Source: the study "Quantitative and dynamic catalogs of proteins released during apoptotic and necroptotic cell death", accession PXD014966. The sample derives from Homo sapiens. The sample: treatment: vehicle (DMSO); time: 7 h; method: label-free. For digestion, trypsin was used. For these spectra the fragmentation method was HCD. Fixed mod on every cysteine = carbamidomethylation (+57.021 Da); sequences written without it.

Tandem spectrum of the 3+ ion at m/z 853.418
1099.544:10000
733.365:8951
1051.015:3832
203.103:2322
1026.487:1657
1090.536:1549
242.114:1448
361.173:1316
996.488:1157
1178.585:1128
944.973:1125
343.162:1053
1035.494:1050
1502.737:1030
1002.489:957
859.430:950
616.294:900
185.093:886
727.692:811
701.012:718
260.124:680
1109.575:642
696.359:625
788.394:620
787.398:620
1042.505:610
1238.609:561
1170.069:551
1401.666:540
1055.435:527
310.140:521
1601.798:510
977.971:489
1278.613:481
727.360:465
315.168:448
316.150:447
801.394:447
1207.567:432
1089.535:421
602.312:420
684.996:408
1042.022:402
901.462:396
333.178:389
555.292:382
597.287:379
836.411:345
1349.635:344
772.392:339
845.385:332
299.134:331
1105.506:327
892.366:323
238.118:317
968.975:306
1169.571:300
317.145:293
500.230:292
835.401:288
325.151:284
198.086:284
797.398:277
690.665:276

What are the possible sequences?
TTGTPPDSSLVTYELHSRPEQDK (99%)

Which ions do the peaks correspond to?
616.294,y5
772.392,y6
859.430,y7
996.488,y8
1109.575,y9
555.292,y9++
1238.609,y10
1401.666,y11
1502.737,y12
1601.798,y13
801.394,y13++
901.462,y15++
944.973,y16++
1002.489,y17++
1051.015,y18++
1099.544,y19++
1178.585,y21++
203.103,b2
260.124,b3
361.173,b4
1042.022,y18-H2O++
1042.505,y18-NH3++
1090.536,y19-H2O++
1169.571,y21-H2O++
1170.069,y21-NH3++
185.093,b2-H2O
242.114,b3-H2O
343.162,b4-H2O
333.178,a4
310.140,PPD internal
597.287,PPDSSL internal

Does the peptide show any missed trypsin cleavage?
No missed sites.

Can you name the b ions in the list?
b2, b3 and b4.